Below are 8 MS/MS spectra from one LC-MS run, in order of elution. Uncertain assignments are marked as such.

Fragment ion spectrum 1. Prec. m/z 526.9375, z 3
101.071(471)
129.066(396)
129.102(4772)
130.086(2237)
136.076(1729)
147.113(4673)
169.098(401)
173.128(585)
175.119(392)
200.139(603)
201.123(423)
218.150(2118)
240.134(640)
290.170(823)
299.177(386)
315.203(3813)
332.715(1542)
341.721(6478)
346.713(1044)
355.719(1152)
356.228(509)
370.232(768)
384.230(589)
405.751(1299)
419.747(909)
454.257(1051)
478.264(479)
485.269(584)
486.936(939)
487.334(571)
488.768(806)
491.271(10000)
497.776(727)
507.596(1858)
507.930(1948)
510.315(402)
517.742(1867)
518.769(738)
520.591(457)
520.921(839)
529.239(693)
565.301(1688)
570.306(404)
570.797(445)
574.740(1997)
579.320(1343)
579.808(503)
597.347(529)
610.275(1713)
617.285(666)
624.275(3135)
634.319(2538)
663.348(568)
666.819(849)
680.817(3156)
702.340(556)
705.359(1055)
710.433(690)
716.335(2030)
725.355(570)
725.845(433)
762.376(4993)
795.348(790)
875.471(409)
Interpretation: unassigned

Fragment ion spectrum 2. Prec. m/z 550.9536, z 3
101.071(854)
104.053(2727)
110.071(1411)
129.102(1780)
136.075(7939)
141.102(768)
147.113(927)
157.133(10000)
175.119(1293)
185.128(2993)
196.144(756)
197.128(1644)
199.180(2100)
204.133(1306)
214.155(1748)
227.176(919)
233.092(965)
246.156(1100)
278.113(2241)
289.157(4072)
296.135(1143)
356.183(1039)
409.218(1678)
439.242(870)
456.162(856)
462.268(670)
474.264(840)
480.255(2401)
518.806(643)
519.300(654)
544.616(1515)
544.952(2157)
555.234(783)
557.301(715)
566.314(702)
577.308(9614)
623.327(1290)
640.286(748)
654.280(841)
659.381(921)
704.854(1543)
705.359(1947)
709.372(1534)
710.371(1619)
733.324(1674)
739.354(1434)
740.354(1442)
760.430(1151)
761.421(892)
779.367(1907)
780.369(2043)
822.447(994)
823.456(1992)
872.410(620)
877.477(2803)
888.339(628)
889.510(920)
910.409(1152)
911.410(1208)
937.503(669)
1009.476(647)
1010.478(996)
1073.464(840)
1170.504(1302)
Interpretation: QIYDQLETGKVEAR via the M+1 peak
Match probability: 85%
Could also be: something unlisted (15%)
Modifications: none; Elemental formula: C71H116N20O25; From protein: Dipeptidyl-peptidase 5 (DWX27_00875, A0A3E4KRT0); Residues: 433-446; Order not fixed by the main ion series: Q1-I2, D4-E7, G9-K10, V11-E12
Labelled peaks:
101.071(854) (a1)
104.053(2727) (?)
110.071(1411) (?)
129.102(1780) (?)
136.075(7939) (imm Y)
141.102(768) (?)
147.113(927) (?)
157.133(10000) (?)
175.119(1293) (y1)
185.128(2993) (?)
196.144(756) (?)
197.128(1644) (?)
199.180(2100) (?)
204.133(1306) (?)
214.155(1748) (a2)
227.176(919) (?)
233.092(965) (?)
246.156(1100) (y2)
278.113(2241) (?)
289.157(4072) (?)
296.135(1143) (?)
356.183(1039) (?)
409.218(1678) (?)
439.242(870) (?)
456.162(856) (?)
462.268(670) (?)
474.264(840) (y4)
480.255(2401) (?)
518.806(643) (?)
519.300(654) (?)
544.616(1515) (prec-H2O^3)
544.952(2157) (prec-NH3^3)
555.234(783) (?)
557.301(715) (y10-NH3^2)
566.314(702) (?)
577.308(9614) (?)
623.327(1290) (y11^2)
640.286(748) (?)
654.280(841) (?)
659.381(921) (y6)
704.854(1543) (y12^2)
705.359(1947) (y12^2 13C)
709.372(1534) (?)
710.371(1619) (?)
733.324(1674) (?)
739.354(1434) (?)
740.354(1442) (?)
760.430(1151) (y7)
761.421(892) (?)
779.367(1907) (?)
780.369(2043) (?)
822.447(994) (?)
823.456(1992) (?)
872.410(620) (b7-H2O)
877.477(2803) (?)
888.339(628) (?)
889.510(920) (?)
910.409(1152) (?)
911.410(1208) (?)
937.503(669) (?)
1009.476(647) (?)
1010.478(996) (?)
1073.464(840) (?)
1170.504(1302) (?)

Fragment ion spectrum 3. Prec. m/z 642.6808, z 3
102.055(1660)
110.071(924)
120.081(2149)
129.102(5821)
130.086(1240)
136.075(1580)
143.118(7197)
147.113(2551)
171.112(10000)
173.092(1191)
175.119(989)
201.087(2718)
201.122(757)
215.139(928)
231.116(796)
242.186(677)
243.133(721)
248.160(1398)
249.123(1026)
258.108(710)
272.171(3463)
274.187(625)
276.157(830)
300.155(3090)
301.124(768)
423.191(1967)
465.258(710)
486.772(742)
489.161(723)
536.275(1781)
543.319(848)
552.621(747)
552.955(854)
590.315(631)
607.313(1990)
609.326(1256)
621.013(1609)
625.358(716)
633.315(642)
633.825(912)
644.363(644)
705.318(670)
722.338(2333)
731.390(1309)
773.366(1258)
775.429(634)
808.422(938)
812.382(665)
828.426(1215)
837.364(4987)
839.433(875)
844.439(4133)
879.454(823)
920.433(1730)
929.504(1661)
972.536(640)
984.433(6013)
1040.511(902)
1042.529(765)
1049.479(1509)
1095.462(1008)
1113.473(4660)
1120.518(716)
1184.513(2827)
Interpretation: VGIGHGNLAAM[+15.9949]LLREETK via the M+1 peak
Match probability: 85%
Could also be: something unlisted (15%)
Modifications: oxidation on M11; Elemental formula: C82H141N25O26S; Order not fixed by the main ion series: G4-H5, G6-L12, L13-E16
Labelled peaks:
102.055(1660) (imm E)
110.071(924) (imm H)
120.081(2149) (?)
129.102(5821) (a2)
130.086(1240) (y1-NH3)
136.075(1580) (?)
143.118(7197) (?)
147.113(2551) (y1)
171.112(10000) (?)
173.092(1191) (?)
175.119(989) (?)
201.087(2718) (?)
201.122(757) (?)
215.139(928) (?)
231.116(796) (?)
242.186(677) (a3)
243.133(721) (?)
248.160(1398) (y2)
249.123(1026) (?)
258.108(710) (?)
272.171(3463) (?)
274.187(625) (?)
276.157(830) (?)
300.155(3090) (?)
301.124(768) (?)
423.191(1967) (?)
465.258(710) (?)
486.772(742) (?)
489.161(723) (?)
536.275(1781) (?)
543.319(848) (?)
552.621(747) (y15^3)
552.955(854) (y15^3 13C)
590.315(631) (y16^3)
607.313(1990) (?)
609.326(1256) (y17^3)
621.013(1609) (prec-CH4SO^3)
625.358(716) (?)
633.315(642) (?)
633.825(912) (?)
644.363(644) (?)
705.318(670) (?)
722.338(2333) (?)
731.390(1309) (y13^2)
773.366(1258) (?)
775.429(634) (y6)
808.422(938) (?)
812.382(665) (?)
828.426(1215) (y15^2)
837.364(4987) (?)
839.433(875) (b16^2)
844.439(4133) (?)
879.454(823) (?)
920.433(1730) (?)
929.504(1661) (?)
972.536(640) (?)
984.433(6013) (?)
1040.511(902) (?)
1042.529(765) (?)
1049.479(1509) (?)
1095.462(1008) (?)
1113.473(4660) (?)
1120.518(716) (?)
1184.513(2827) (?)

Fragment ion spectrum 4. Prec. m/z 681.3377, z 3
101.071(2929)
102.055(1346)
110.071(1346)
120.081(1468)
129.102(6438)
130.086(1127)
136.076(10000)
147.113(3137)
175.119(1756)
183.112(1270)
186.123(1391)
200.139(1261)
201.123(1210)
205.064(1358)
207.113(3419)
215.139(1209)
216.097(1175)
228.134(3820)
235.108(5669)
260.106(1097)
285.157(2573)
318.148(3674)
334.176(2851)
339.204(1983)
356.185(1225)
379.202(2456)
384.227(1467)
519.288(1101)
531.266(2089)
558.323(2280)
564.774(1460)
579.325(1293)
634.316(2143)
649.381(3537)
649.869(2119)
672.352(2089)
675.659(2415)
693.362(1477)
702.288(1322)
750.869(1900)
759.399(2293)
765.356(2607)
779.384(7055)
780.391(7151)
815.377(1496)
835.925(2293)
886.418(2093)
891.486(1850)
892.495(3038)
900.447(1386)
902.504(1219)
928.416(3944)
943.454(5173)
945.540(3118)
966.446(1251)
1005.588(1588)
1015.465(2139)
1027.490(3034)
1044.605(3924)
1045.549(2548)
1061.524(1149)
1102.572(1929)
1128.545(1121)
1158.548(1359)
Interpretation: LNGVLNSGQNTYSNSITMK via the M+1 peak
Match probability: 90%
Could also be: LNGVLN[+0.9840]SGQNTYSNSITMK (5%)
Modifications: none; Elemental formula: C85H141N25O31S; From protein: SusE outer membrane protein domain-containing protein (DWX27_10565, A0A412P9G8); Residues: 145-163; Order not fixed by the main ion series: L1-N2, L5-Q9, N10-T11, S15-I16, T17-M18
Labelled peaks (top candidate):
101.071(2929) (imm Q)
102.055(1346) (?)
110.071(1346) (?)
120.081(1468) (?)
129.102(6438) (y1-H2O)
130.086(1127) (y1-NH3)
136.076(10000) (imm Y)
147.113(3137) (y1)
175.119(1756) (?)
183.112(1270) (?)
186.123(1391) (?)
200.139(1261) (a2)
201.123(1210) (?)
205.064(1358) (?)
207.113(3419) (?)
215.139(1209) (?)
216.097(1175) (?)
228.134(3820) (b2)
235.108(5669) (?)
260.106(1097) (?)
285.157(2573) (b3)
318.148(3674) (?)
334.176(2851) (?)
339.204(1983) (?)
356.185(1225) (?)
379.202(2456) (y3)
384.227(1467) (b4)
519.288(1101) (?)
531.266(2089) (?)
558.323(2280) (?)
564.774(1460) (?)
579.325(1293) (y5)
634.316(2143) (?)
649.381(3537) (?)
649.869(2119) (?)
672.352(2089) (?)
675.659(2415) (?)
693.362(1477) (y6)
702.288(1322) (?)
750.869(1900) (?)
759.399(2293) (?)
765.356(2607) (?)
779.384(7055) (?)
780.391(7151) (y7)
815.377(1496) (?)
835.925(2293) (?)
886.418(2093) (?)
891.486(1850) (?)
892.495(3038) (?)
900.447(1386) (?)
902.504(1219) (?)
928.416(3944) (?)
943.454(5173) (y8)
945.540(3118) (?)
966.446(1251) (?)
1005.588(1588) (?)
1015.465(2139) (?)
1027.490(3034) (y9-NH3)
1044.605(3924) (?)
1045.549(2548) (?)
1061.524(1149) (?)
1102.572(1929) (?)
1128.545(1121) (?)
1158.548(1359) (y10)

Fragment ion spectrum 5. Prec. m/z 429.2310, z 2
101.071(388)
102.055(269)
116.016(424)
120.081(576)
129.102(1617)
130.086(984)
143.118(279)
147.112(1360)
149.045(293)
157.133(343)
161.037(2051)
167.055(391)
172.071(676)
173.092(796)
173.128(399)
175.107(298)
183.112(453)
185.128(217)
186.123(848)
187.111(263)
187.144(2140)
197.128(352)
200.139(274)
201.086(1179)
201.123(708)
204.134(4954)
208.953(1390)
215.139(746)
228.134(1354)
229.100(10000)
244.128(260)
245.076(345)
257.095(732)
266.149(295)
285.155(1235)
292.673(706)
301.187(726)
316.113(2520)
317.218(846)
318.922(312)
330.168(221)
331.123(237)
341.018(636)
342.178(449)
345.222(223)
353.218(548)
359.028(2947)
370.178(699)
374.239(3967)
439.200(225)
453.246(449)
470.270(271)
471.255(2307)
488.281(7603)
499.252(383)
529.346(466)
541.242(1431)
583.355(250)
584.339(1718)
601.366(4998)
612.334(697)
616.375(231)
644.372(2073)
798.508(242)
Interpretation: C[+39.9949]ILNGLGK
Match probability: 75%
Could also be: something unlisted (25%)
Labelled peaks:
101.071(388) (?)
102.055(269) (?)
116.016(424) (a1)
120.081(576) (?)
129.102(1617) (y1-H2O)
130.086(984) (y1-NH3)
143.118(279) (?)
147.112(1360) (y1)
149.045(293) (?)
157.133(343) (?)
161.037(2051) (?)
167.055(391) (?)
172.071(676) (int(NG))
173.092(796) (?)
173.128(399) (?)
175.107(298) (?)
183.112(453) (?)
185.128(217) (?)
186.123(848) (y2-H2O)
187.111(263) (?)
187.144(2140) (?)
197.128(352) (?)
200.139(274) (int(LN-CO))
201.086(1179) (?)
201.123(708) (?)
204.134(4954) (y2)
208.953(1390) (?)
215.139(746) (?)
228.134(1354) (int(LN))
229.100(10000) (a2)
244.128(260) (?)
245.076(345) (?)
257.095(732) (b2)
266.149(295) (?)
285.155(1235) (int(LNG))
292.673(706) (y6-NH3^2)
301.187(726) (y6^2)
316.113(2520) (?)
317.218(846) (y3)
318.922(312) (?)
330.168(221) (?)
331.123(237) (?)
341.018(636) (?)
342.178(449) (int(NGLG))
345.222(223) (?)
353.218(548) (?)
359.028(2947) (?)
370.178(699) (b3)
374.239(3967) (y4)
439.200(225) (?)
453.246(449) (?)
470.270(271) (?)
471.255(2307) (y5-NH3)
488.281(7603) (y5)
499.252(383) (?)
529.346(466) (?)
541.242(1431) (b5)
583.355(250) (?)
584.339(1718) (y6-NH3)
601.366(4998) (y6)
612.334(697) (?)
616.375(231) (?)
644.372(2073) (?)
798.508(242) (?)

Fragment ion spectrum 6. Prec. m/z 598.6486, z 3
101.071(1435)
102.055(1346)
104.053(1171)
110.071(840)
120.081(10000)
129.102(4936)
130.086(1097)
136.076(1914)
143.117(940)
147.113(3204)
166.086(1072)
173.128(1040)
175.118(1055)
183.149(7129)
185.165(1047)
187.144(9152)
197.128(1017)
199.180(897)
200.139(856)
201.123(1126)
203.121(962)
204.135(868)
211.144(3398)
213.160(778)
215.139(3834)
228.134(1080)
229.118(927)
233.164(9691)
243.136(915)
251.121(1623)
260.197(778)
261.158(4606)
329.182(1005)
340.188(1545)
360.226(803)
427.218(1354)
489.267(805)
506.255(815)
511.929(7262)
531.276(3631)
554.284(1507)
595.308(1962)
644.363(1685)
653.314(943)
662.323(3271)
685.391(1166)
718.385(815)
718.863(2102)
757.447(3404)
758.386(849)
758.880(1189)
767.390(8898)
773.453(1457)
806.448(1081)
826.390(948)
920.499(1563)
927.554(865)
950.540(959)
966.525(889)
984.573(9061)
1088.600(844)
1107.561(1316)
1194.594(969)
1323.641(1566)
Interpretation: IFPIESPAIDSIEVNK + a sodium ion in place of a proton (+21.982 Da) (site open)
Match probability: 90%
Labelled peaks:
101.071(1435) (?)
102.055(1346) (imm E)
104.053(1171) (?)
110.071(840) (?)
120.081(10000) (imm F)
129.102(4936) (y1-H2O)
130.086(1097) (y1-NH3)
136.076(1914) (?)
143.117(940) (?)
147.113(3204) (y1)
166.086(1072) (?)
173.128(1040) (?)
175.118(1055) (?)
183.149(7129) (?)
185.165(1047) (?)
187.144(9152) (?)
197.128(1017) (?)
199.180(897) (?)
200.139(856) (?)
201.123(1126) (?)
203.121(962) (?)
204.135(868) (?)
211.144(3398) (?)
213.160(778) (?)
215.139(3834) (?)
228.134(1080) (?)
229.118(927) (?)
233.164(9691) (a2)
243.136(915) (?)
251.121(1623) (?)
260.197(778) (?)
261.158(4606) (b2)
329.182(1005) (?)
340.188(1545) (int(PIE))
360.226(803) (y3)
427.218(1354) (int(PIES))
489.267(805) (y4)
506.255(815) (?)
511.929(7262) (y14^3)
531.276(3631) (?)
554.284(1507) (y10^2)
595.308(1962) (int(PIESPA))
644.363(1685) (?)
653.314(943) (y12-H2O^2)
662.323(3271) (y12^2)
685.391(1166) (?)
718.385(815) (?)
718.863(2102) (y13^2)
757.447(3404) (?)
758.386(849) (y14-H2O^2)
758.880(1189) (y14-NH3^2)
767.390(8898) (y14^2)
773.453(1457) (?)
806.448(1081) (?)
826.390(948) (y7)
920.499(1563) (?)
927.554(865) (?)
950.540(959) (b9-H2O)
966.525(889) (?)
984.573(9061) (?)
1088.600(844) (?)
1107.561(1316) (y10)
1194.594(969) (y11)
1323.641(1566) (y12)

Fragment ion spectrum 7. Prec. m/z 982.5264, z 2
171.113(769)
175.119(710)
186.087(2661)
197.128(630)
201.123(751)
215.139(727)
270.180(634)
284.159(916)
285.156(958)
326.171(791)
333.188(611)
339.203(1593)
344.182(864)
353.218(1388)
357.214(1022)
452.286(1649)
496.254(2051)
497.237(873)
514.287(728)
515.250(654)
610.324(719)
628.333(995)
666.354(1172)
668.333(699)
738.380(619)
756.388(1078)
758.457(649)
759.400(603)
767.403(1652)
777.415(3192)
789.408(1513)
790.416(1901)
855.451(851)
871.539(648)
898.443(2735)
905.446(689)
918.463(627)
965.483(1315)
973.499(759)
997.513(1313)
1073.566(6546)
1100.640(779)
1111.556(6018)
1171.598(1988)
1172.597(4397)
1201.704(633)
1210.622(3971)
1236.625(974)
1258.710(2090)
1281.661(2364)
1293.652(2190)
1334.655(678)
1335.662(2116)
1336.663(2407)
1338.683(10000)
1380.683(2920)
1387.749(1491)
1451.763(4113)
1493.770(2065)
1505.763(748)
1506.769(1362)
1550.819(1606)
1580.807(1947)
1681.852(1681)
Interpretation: GLVSILSGYPAQPTTSIMK via the M+1 peak
Match probability: 99%
Modifications: none; Elemental formula: C88H147N21O27S; Order not fixed by the main ion series: G1-L2, P10-Q12, P13-K19
Labelled peaks:
171.113(769) (b2)
175.119(710) (?)
186.087(2661) (?)
197.128(630) (?)
201.123(751) (?)
215.139(727) (?)
270.180(634) (b3)
284.159(916) (?)
285.156(958) (?)
326.171(791) (?)
333.188(611) (?)
339.203(1593) (b4-H2O)
344.182(864) (?)
353.218(1388) (?)
357.214(1022) (b4)
452.286(1649) (b5-H2O)
496.254(2051) (?)
497.237(873) (?)
514.287(728) (?)
515.250(654) (?)
610.324(719) (?)
628.333(995) (?)
666.354(1172) (?)
668.333(699) (?)
738.380(619) (y14-H2O^2)
756.388(1078) (?)
758.457(649) (?)
759.400(603) (y7-H2O)
767.403(1652) (?)
777.415(3192) (y7)
789.408(1513) (?)
790.416(1901) (?)
855.451(851) (?)
871.539(648) (?)
898.443(2735) (?)
905.446(689) (?)
918.463(627) (?)
965.483(1315) (?)
973.499(759) (?)
997.513(1313) (?)
1073.566(6546) (y10)
1100.640(779) (?)
1111.556(6018) (?)
1171.598(1988) (?)
1172.597(4397) (?)
1201.704(633) (?)
1210.622(3971) (?)
1236.625(974) (y11)
1258.710(2090) (?)
1281.661(2364) (?)
1293.652(2190) (y12)
1334.655(678) (?)
1335.662(2116) (?)
1336.663(2407) (?)
1338.683(10000) (?)
1380.683(2920) (y13)
1387.749(1491) (?)
1451.763(4113) (?)
1493.770(2065) (y14)
1505.763(748) (?)
1506.769(1362) (?)
1550.819(1606) (?)
1580.807(1947) (?)
1681.852(1681) (?)

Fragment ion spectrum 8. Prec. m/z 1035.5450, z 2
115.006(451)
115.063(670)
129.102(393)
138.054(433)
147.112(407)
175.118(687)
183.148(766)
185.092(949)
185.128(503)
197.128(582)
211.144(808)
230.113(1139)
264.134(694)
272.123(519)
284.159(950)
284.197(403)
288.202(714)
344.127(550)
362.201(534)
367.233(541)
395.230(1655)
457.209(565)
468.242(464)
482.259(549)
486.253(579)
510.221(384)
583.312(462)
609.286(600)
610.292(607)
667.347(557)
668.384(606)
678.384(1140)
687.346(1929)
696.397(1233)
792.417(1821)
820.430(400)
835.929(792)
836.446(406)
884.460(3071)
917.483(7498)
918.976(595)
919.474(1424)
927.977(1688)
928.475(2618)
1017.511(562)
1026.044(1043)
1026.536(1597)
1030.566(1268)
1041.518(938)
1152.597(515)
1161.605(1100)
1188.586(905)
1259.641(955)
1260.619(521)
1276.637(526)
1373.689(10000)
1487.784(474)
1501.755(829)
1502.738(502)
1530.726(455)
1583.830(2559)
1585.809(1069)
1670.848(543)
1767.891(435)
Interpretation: LTSPSPLPDMLPGQFAEIR via the M+1 peak
Match probability: 99%
Modifications: none; Elemental formula: C93H149N23O28S; From protein: Oxidoreductase NAD-binding domain protein (HMPREF2531_04907, A0A139KQJ1); Residues: 48-66; Order not fixed by the main ion series: L1-T2, G13-E17
Labelled peaks:
115.006(451) (?)
115.063(670) (?)
129.102(393) (?)
138.054(433) (?)
147.112(407) (?)
175.118(687) (y1)
183.148(766) (int(PL-CO))
185.092(949) (int(SP))
185.128(503) (?)
197.128(582) (b2-H2O)
211.144(808) (int(PL))
230.113(1139) (?)
264.134(694) (?)
272.123(519) (int(SPS))
284.159(950) (b3-H2O)
284.197(403) (?)
288.202(714) (y2)
344.127(550) (int(PDM))
362.201(534) (?)
367.233(541) (?)
395.230(1655) (int(PSPL))
457.209(565) (int(LPDM))
468.242(464) (b5-H2O)
482.259(549) (?)
486.253(579) (b5)
510.221(384) (?)
583.312(462) (b6)
609.286(600) (?)
610.292(607) (?)
667.347(557) (int(PLPDML))
668.384(606) (?)
678.384(1140) (b7-H2O)
687.346(1929) (y12^2)
696.397(1233) (b7)
792.417(1821) (y14^2)
820.430(400) (y7)
835.929(792) (y15^2)
836.446(406) (?)
884.460(3071) (y16^2)
917.483(7498) (y8)
918.976(595) (y17-H2O^2)
919.474(1424) (y17-NH3^2)
927.977(1688) (y17^2)
928.475(2618) (y17^2 13C)
1017.511(562) (?)
1026.044(1043) (prec-H2O^2)
1026.536(1597) (prec-NH3^2)
1030.566(1268) (y9)
1041.518(938) (?)
1152.597(515) (b11)
1161.605(1100) (y10)
1188.586(905) (?)
1259.641(955) (?)
1260.619(521) (?)
1276.637(526) (y11)
1373.689(10000) (y12)
1487.784(474) (?)
1501.755(829) (?)
1502.738(502) (?)
1530.726(455) (?)
1583.830(2559) (y14)
1585.809(1069) (?)
1670.848(543) (y15)
1767.891(435) (y16)

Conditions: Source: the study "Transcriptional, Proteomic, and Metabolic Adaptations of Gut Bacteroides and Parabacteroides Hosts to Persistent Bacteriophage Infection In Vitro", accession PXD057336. The peptides result from digestion with trypsin. Tandem mass spectra were obtained on Orbitrap Exploris 480 by means of HCD fragmentation.